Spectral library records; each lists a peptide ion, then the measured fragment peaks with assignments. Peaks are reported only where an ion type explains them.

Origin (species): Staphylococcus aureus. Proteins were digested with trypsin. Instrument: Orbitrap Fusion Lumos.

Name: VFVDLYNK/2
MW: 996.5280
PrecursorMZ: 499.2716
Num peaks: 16
120.0803 53 immonium F
129.1020 13 y(1)-H2O+
136.0755 15 immonium Y
147.1116 6 y(1)+
219.1487 90 a(2)+
229.1165 7 int(DL)
247.1428 29 b(2)+
261.1548 33 y(2)+
278.1133 10 int(YN)
328.1872 14 int(VDL)
362.1721 10 int(FVD)
424.2198 17 y(3)+
537.3032 28 y(4)+
652.3309 34 y(5)+
751.3968 100 y(6)+
898.4655 16 y(7)+
Match probability: 99%